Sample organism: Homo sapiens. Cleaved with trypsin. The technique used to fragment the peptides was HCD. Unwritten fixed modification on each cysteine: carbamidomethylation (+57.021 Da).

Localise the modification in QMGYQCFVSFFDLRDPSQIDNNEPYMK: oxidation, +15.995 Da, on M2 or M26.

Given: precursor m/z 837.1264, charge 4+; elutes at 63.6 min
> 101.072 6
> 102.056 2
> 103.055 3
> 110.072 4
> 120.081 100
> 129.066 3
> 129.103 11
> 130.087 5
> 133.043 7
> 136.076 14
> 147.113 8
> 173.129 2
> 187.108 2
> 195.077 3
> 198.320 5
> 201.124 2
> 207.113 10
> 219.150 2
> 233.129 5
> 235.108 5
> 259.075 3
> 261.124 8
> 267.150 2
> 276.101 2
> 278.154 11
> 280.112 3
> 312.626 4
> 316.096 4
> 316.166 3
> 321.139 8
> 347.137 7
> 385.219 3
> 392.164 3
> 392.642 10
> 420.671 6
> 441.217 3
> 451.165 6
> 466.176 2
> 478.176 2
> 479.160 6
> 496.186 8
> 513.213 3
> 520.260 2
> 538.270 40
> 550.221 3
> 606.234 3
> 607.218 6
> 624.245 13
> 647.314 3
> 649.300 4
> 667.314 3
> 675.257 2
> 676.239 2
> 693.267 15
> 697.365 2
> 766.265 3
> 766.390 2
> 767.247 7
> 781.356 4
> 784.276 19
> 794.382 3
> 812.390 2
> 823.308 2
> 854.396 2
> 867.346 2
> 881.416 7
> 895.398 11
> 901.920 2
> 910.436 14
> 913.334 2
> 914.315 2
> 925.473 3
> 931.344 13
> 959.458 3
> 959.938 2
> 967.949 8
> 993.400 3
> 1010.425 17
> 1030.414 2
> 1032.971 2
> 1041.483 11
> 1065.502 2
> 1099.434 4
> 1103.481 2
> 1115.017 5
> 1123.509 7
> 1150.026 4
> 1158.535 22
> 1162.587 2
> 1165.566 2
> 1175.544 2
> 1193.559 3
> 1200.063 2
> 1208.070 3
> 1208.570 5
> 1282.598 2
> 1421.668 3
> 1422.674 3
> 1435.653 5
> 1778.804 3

The modification must be on M2, not on M26, to fit y4 at 538.270, b6 at 784.276 and y19²⁺ at 1158.535. Assigned site M2: QM(ox)GYQCFVSFFDLRDPSQIDNNEPYMK.

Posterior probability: 0.99
Fragment annotation: y1 +K = 147.113, y2 +M = 278.154, y3 +Y = 441.217, y4 +P = 538.270, y5 +E = 667.314, y6 +N = 781.356, y7 +N = 895.398, y8 +D = 1010.425, y9 +I = 1123.509, y12 +PSQ = 1435.653, y15²⁺ +LRD = 910.436, y16²⁺ +D = 967.949, y17²⁺ +F = 1041.483, y18²⁺ +F = 1115.017, y19²⁺ +S = 1158.535, y20²⁺ +V = 1208.070, b2 +QM(ox) = 276.101, b4 +GY = 496.186, b5 +Q = 624.245, b6 +C = 784.276, b7 +F = 931.344, b8 +V = 1030.414, y1-H2O = 129.103, y1-NH3 = 130.087, y2-NH3 = 261.124, y4-H2O = 520.260, y5-H2O = 649.300, y8-NH3 = 993.400, y15-NH3²⁺ = 901.920, y17-NH3²⁺ = 1032.971, y19-NH3²⁺ = 1150.026, b2-NH3 = 259.075, b3-NH3 = 316.096, b4-H2O = 478.176, b4-NH3 = 479.160, b5-H2O = 606.234, b5-NH3 = 607.218, b6-H2O = 766.265, b6-NH3 = 767.247, b7-CH4SO = 867.346, b7-H2O = 913.334, b7-NH3 = 914.315, b9-H2O = 1099.434, b18-NH3²⁺ = 1103.481, a1 = 101.072, internal VS = 187.108, internal SF-CO = 207.113, internal SF = 235.108, internal DLR = 385.219, internal PYM = 392.164, imm(E) = 102.056, imm(F) = 120.081, imm(C(cam)) = 133.043, imm(Y) = 136.076, y20²⁺ iso1 = 1208.570